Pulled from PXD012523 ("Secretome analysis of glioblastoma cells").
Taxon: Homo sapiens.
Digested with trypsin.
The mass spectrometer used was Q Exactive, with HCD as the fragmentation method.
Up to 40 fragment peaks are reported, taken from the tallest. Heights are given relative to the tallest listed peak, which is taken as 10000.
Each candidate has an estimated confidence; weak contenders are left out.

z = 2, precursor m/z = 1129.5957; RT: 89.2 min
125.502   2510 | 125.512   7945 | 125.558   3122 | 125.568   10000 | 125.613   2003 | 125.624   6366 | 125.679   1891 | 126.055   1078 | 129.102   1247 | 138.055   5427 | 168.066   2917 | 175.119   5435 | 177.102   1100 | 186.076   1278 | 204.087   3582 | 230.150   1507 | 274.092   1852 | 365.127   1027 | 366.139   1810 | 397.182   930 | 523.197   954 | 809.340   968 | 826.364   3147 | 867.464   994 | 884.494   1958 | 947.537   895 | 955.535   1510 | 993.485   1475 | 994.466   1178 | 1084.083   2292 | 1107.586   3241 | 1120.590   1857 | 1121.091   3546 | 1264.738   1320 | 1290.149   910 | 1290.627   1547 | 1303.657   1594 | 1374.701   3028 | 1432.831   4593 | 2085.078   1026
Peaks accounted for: 175.119 is y1 | 177.102 is a1 | 365.127 is b2 | 397.182 is int. PGNQ | 523.197 is b4 | 809.340 is b6-NH3 | 826.364 is b6 | 867.464 is y8-NH3 | 884.494 is y8 | 947.537 is y18^2+ | 955.535 is y9 | 994.466 is b8 | 1120.590 is parent-H2O^2+ | 1121.091 is parent-NH3^2+ | 1264.738 is y12 | 1303.657 is b11 | 1374.701 is b12 | 1432.831 is y14
Suggested sequence: (+57.02)-FC(+57.02)GTFRPAPLVAPGNQVTLR
Reliability: toss-up, 40%
Next best: other, toss-up, 60%
Precursor neutral mass: 2257.177 Da